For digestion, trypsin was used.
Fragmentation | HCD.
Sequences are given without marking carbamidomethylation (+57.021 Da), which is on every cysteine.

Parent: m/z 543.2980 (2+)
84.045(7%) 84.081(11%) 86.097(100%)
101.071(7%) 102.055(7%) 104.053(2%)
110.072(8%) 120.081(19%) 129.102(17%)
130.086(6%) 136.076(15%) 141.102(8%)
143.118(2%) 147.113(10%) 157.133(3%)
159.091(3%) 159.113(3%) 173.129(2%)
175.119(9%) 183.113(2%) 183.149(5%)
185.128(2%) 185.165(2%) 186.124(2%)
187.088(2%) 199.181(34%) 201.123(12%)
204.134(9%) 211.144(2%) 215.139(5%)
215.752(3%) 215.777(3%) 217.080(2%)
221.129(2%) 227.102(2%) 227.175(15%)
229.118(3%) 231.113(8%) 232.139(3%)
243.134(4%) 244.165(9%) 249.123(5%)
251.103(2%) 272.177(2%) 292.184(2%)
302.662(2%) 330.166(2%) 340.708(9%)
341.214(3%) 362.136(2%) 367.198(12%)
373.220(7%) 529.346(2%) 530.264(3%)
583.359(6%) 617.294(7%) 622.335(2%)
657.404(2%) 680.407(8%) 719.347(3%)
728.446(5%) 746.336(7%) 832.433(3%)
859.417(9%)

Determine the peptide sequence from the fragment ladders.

From precursor m/z 543.2980 and charge 2+, the neutral mass comes to 1084.581 Da.

Beginning at water plus a proton (19.018), read the y ions from the C-terminus:
y1 147.113: +128.095 = K
y2 204.134: +57.021 = G
y3 367.198: +163.064 = Y
y4 530.264: +163.066 = Y
y5 617.294: +87.030 = S
y6 746.336: +129.042 = E
y7 859.417: +113.081 = L/I
MH+ exceeds the last y ion by 226.17, corresponding to a mass that would fit L/I + L/I

Combined: [226.17 Da]LESYYGK. These steps give only the mass of each gap. Any L could be I.

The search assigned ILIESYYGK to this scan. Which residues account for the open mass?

IL accounts for the 226.17 gap (calc. 226.168).
The peptide's calculated mass is 1084.580 Da.

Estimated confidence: 0.99
Annotation: 86.097: Imm-L/I; 199.181: a2+; 129.102: y1-H2O+; 136.076: Imm-Y; 227.175: b2+; 367.198: y3+; 84.081: Imm-K-NH3; 147.113: y1+; 859.417: y7+; 204.134: y2+; 102.055: Imm-E; 84.045: Imm-E-H2O; 746.336: y6+; 617.294: y5+; 130.086: y1-NH3+; 215.139: IE-CO internal; 243.134: IE internal; 530.264: y4+; 217.080: ES internal; 186.124: y2-H2O+; 330.166: IES internal; 251.103: SY internal